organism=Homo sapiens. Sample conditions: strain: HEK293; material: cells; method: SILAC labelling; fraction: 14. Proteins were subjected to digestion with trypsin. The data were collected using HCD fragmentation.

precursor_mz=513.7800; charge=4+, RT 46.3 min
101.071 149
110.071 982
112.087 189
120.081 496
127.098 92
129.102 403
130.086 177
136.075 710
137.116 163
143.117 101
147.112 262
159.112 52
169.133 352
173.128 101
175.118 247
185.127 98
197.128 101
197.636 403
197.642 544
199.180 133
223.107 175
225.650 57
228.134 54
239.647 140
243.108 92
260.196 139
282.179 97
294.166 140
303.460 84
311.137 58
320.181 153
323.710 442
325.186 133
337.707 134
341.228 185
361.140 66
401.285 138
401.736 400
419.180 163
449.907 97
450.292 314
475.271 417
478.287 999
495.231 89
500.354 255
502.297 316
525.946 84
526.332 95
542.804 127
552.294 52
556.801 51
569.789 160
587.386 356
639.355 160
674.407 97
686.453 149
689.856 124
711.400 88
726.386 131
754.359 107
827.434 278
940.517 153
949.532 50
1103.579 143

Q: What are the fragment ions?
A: b4 at 478.287, imm H at 110.071, imm Y at 136.075, imm F at 120.081, b8 2+ at 475.271, y1-H2O at 129.102, b7 2+ at 401.736, int. PV-CO at 169.133, y5 at 502.297, a4 at 450.292, y8 at 827.434, y1 at 147.112, imm R-NH3 at 112.087, b3 at 341.228, y1-NH3 at 130.086, y6 at 639.355, y6 2+ at 320.181, y9 at 940.517, imm Q at 101.071, y10 at 1103.579, b4 2+ at 239.647, y2 at 260.196, b6 2+ at 337.707, int. PVQ at 325.186, y7 at 726.386, y12 2+ at 689.856, int. PV at 197.128, int. AL at 185.127, b6 at 674.407, int. GGQ at 243.108, int. FY at 311.137, int. VQ at 228.134, y10 2+ at 552.294, b9 2+ at 556.801, b8 at 949.532

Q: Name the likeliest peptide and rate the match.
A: RALHPVQFYLTSHGGQLK (confidence 90%)

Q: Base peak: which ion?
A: Ion b4 is the peak at m/z 478.287: the first 4 residues (RALH), charge 1+.

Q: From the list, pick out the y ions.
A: y1, y2, y5, y6, y7, y8, y9, y10 and y12.